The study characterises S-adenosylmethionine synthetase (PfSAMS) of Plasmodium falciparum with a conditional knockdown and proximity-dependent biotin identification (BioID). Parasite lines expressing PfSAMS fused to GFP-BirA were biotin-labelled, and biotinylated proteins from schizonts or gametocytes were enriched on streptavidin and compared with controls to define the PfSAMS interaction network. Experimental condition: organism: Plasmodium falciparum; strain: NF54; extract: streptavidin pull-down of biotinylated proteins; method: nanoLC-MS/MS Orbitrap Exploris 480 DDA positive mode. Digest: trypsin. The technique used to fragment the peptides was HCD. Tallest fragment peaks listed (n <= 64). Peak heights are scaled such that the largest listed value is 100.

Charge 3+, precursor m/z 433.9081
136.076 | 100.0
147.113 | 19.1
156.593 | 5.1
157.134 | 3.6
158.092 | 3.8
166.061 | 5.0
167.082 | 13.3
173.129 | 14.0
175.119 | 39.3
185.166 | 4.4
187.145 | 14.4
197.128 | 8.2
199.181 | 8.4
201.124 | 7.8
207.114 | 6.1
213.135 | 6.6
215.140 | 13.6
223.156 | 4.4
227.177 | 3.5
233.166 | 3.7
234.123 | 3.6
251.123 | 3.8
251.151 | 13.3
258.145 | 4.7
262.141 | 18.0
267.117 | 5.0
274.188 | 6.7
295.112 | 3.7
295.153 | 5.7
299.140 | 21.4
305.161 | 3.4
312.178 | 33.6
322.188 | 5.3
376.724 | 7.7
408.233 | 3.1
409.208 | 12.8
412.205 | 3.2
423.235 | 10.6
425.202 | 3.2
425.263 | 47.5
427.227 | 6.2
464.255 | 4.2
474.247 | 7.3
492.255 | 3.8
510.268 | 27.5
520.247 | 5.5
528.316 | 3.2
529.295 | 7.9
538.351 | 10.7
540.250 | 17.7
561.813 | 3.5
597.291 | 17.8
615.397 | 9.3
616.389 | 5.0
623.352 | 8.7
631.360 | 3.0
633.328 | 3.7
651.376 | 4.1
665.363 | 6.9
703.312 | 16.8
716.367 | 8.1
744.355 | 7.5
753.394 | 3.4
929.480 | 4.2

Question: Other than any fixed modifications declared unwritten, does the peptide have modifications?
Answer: No, nothing to report.

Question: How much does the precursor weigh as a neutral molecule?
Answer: It is 1298.702 Da, since (m/z − 1.00728) × 3 gives that value.

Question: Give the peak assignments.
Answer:
175.119,y(1) +R
312.178,y(2) +H
156.593,y(2)++
425.263,y(3) +I
213.135,y(3)++
538.351,y(4) +L
929.480,y(7) +EDF
529.295,y(8)++ +K
158.092,y(1)-NH3
295.153,y(2)-NH3
408.233,y(3)-NH3
597.291,b(5)-H2O
744.355,b(6)-H2O
215.140,a(2)

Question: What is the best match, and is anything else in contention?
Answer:
* EIKEDFLIHR: firm, 99%

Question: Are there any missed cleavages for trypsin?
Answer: Missed cleavage count: 1; located after K3.

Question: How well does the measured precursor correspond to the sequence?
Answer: Calc. m/z 433.9067, error +3.2 ppm.

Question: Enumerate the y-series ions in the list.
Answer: y1, y2, y3, y4, y7 and y8.

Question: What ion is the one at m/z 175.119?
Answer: m/z 175.119 is y(1): the last residue (R), charge 1+.